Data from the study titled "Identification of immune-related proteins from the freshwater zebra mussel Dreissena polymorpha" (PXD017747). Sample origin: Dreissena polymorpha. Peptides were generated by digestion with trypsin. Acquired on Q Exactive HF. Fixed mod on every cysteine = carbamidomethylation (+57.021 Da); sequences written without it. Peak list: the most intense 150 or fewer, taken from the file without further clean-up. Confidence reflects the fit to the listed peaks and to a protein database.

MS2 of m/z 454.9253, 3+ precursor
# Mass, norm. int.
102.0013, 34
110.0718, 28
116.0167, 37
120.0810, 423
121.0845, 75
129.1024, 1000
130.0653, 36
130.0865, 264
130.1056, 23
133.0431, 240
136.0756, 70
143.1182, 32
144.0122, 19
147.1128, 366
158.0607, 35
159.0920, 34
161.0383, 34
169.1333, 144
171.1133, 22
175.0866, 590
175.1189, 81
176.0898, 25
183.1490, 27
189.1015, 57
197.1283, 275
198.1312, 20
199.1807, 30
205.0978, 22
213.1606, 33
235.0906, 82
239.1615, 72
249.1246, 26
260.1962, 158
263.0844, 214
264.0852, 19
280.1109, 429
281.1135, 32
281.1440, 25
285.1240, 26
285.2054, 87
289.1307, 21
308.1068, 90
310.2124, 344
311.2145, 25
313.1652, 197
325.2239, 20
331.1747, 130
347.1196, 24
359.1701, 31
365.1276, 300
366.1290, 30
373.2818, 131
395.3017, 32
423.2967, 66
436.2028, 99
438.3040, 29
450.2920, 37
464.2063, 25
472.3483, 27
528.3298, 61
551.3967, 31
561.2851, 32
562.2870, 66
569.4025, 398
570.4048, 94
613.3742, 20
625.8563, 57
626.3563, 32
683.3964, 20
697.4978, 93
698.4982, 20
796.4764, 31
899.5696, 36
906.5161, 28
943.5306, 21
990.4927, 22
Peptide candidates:
1. CFGVW(+15.99)KPVLLK, good
Molecular formula: C66H103N15O14S
Precursor error: +0.8 ppm
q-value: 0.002
Source protein: Platelet-derived growth factor (PDGF) family profile domain-containing protein (DPMN_116218, A0A9D4QTC7)
Position in protein: 341-351
Taxon: Dreissena polymorpha
Neutral mass: 1361.754 Da
Annotation:
- y1, 147.11
- y2, 260.20
- y3, 373.28
- y4, 472.35
- y5, 569.40
- y5++, 285.21
- y6, 697.50
- y7, 899.57
- y7++, 450.29
- y9++, 528.33
- b2, 308.11
- b3, 365.13
- b8, 990.49
- y1-H2O, 129.10
- y1-NH3, 130.09
- b3-H2O, 347.12
- a1, 133.04
- a2, 280.11
- int PV-CO, 169.13
- int PV, 197.13
- int FG, 205.10
- int VL, 213.16
- int PVL, 310.21
- int KPV, 325.22
- int W(+15.99)K, 331.17
- int GVW(+15.99), 359.17
- int PVLL, 423.30
- imm. F, 120.08
- imm. W, 159.09
- imm. F M+1, 121.08
- y1-H2O M+1, 130.11
- int PV M+1, 198.13
- a2 M+1, 281.11
- int PVL M+1, 311.21
- b3 M+1, 366.13
- y5 M+1, 570.40
- y6 M+1, 698.50